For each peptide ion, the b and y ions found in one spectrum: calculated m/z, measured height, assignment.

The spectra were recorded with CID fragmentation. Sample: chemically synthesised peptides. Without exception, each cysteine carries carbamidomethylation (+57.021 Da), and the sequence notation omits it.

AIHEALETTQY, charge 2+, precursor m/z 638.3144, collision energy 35
182.0812:2 (y1)
310.1397:17 (y2)
322.1874:3 (b3)
382.7005:2 (b7(2+))
411.1874:13 (y3)
433.2243:5 (b8(2+))
451.2299:6 (b4)
483.7482:15 (b9(2+))
512.2351:23 (y4)
522.2671:15 (b5)
547.7775:100 (b10(2+))
602.7958:1 (y10(2+))
754.3618:4 (y6)
764.3937:57 (b7)
865.4414:35 (b8)
954.4415:1 (y8)
966.4891:12 (b9)
1094.5476:15 (b10)

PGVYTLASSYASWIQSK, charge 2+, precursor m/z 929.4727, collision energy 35
362.2034:10 (y3)
417.2133:13 (b4)
475.2875:17 (y4)
518.2609:9 (b5)
614.3038:10 (y11(2+))
631.3450:17 (b6)
661.3668:22 (y5)
670.8459:1 (y12(2+))
702.3821:26 (b7)
721.3698:2 (y13(2+))
748.3988:47 (y6)
789.4141:12 (b8)
802.9014:2 (y14(2+))
819.4359:45 (y7)
852.4356:2 (y15(2+))
876.4462:12 (b9)
880.9464:3 (y16(2+))
982.4993:40 (y8)
1039.5095:7 (b10)
1069.5312:55 (y9)
1110.5466:12 (b11)
1156.5634:100 (y10)
1197.5786:8 (b12)
1227.6005:93 (y11)
1340.6844:34 (y12)
1383.6580:4 (b13)
1441.7322:25 (y13)
1496.7421:13 (b14)
1604.7955:10 (y14)
1624.8005:7 (b15)
1711.8326:2 (b16)

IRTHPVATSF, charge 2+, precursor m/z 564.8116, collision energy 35
166.0863:9 (y1)
253.1183:25 (y2)
270.1924:3 (b2)
303.1795:2 (b5(2+))
352.7137:28 (b6(2+))
354.1660:10 (y3)
371.2401:2 (b3)
379.6952:2 (y7(2+))
388.2323:61 (b7(2+))
425.2031:15 (y4)
430.2191:68 (y8(2+))
438.7561:42 (b8(2+))
482.2722:68 (b9(2+))
508.2990:100 (b4)
524.2715:9 (y5)
605.3518:6 (b5)
621.3243:56 (y6)
704.4202:66 (b6)
758.3832:2 (y7)
775.4573:41 (b7)
859.4308:6 (y8)
876.5050:14 (b8)
963.5370:20 (b9)

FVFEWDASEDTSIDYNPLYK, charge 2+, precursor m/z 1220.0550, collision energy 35
394.2125:3 (b3)
423.2602:2 (y3)
520.3130:51 (y4)
523.2551:6 (b4)
634.3559:28 (y5)
709.3344:8 (b5)
797.4192:26 (y6)
808.3779:2 (y14(2+))
824.3614:12 (b6)
865.8914:2 (y15(2+))
895.3985:19 (b7)
912.4462:100 (y7)
958.9311:6 (y16(2+))
982.4305:10 (b8)
1023.4524:5 (y17(2+))
1025.5303:24 (y8)
1096.9866:16 (y18(2+))
1111.4731:12 (b9)
1112.5623:48 (y9)
1146.5208:1 (y19(2+))
1213.6100:2 (y10)
1226.5000:4 (b10)
1327.5477:21 (b11)
1328.6368:53 (y11)
1414.5797:8 (b12)
1457.6794:27 (y12)
1527.6638:18 (b13)
1544.7115:38 (y13)
1615.7487:21 (y14)
1642.6908:8 (b14)
1730.7755:21 (y15)
1805.7540:10 (b15)
1916.8549:6 (y16)
1919.7970:16 (b16)

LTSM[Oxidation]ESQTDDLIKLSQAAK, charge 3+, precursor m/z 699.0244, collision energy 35
215.1390:2 (b2)
373.2320:3 (y7(2+))
429.7740:2 (y8(2+))
449.2065:1 (b4)
486.3160:5 (y9(2+))
504.2776:3 (y5)
543.8295:10 (y10(2+))
578.2490:3 (b5)
601.3430:3 (y11(2+))
617.3617:5 (y6)
651.8668:10 (y12(2+))
665.2811:4 (b6)
715.8961:8 (y13(2+))
745.4567:5 (y7)
759.4121:44 (y14(2+))
823.9334:43 (y15(2+))
858.5407:2 (y8)
897.4511:22 (y16(2+))
939.4617:1 (b17(2+))
940.9671:100 (y17(2+))
974.9802:3 (b18(2+))
991.4910:12 (y18(2+))
1009.4142:1 (b9)
1124.4412:1 (b10)
1237.5253:1 (b11)

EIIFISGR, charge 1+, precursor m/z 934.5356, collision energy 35
356.2180:13 (b3)
432.2565:6 (y4)
503.2864:31 (b4)
579.3250:12 (y5)
616.3705:8 (b5)
692.4090:14 (y6)
703.4025:5 (b6)
760.4240:5 (b7)
805.4930:100 (y7)

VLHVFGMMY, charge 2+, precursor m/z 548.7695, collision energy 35
182.0812:30 (y1)
313.1216:29 (y2)
350.2187:3 (b3)
392.7124:3 (b7(2+))
444.1621:30 (y3)
449.2871:10 (b4)
458.2326:27 (b8(2+))
499.2354:7 (y8(2+))
501.1836:8 (y4)
596.3555:9 (b5)
648.2520:5 (y5)
653.3770:3 (b6)
747.3204:2 (y6)
784.4174:55 (b7)
884.3793:2 (y7)
915.4579:100 (b8)

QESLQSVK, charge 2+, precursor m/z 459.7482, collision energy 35
147.1128:17 (y1)
231.1396:2 (y4(2+))
246.1812:7 (y2)
258.1085:13 (b2)
287.6816:11 (y5(2+))
331.1976:17 (y6(2+))
333.2133:100 (y3)
345.1405:17 (b3)
395.7189:34 (y7(2+))
574.3559:20 (y5)
586.2831:2 (b5)
661.3879:57 (y6)
673.3151:5 (b6)
772.3835:17 (b7)
790.4305:8 (y7)

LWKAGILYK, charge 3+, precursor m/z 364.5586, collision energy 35
147.1128:1 (y1)
212.1337:2 (y3(2+))
300.1707:4 (b2)
310.1761:4 (y2)
335.2078:2 (b6(2+))
396.7525:27 (y7(2+))
423.2602:8 (y3)
489.7922:100 (y8(2+))
593.3657:1 (y5)
664.4028:6 (y6)
669.4083:1 (b6)

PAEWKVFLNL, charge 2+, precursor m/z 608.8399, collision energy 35
246.1448:33 (y2)
298.1397:38 (b3)
359.2289:15 (y3)
484.2191:41 (b4)
486.2711:13 (b8(2+))
506.2973:33 (y4)
524.7949:3 (y8(2+))
543.2925:34 (b9(2+))
560.3135:3 (y9(2+))
612.3140:3 (b5)
711.3824:56 (b6)
733.4607:36 (y6)
858.4509:48 (b7)
919.5400:67 (y7)
971.5349:100 (b8)
1048.5826:80 (y8)
1085.5779:7 (b9)
1119.6198:21 (y9)

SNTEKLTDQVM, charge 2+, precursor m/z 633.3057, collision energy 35
202.0822:2 (b2)
249.1267:7 (y2)
303.1299:1 (b3)
377.1853:3 (y3)
432.1725:7 (b4)
445.2167:1 (b8(2+))
482.2444:2 (y8(2+))
492.2122:13 (y4)
509.2460:25 (b9(2+))
532.7682:3 (y9(2+))
558.7802:100 (b10(2+))
560.2675:16 (b5)
593.2599:8 (y5)
673.3515:9 (b6)
706.3440:4 (y6)
774.3992:20 (b7)
834.4390:5 (y7)
889.4261:11 (b8)
963.4816:4 (y8)
1017.4847:34 (b9)
1064.5293:6 (y9)
1116.5531:17 (b10)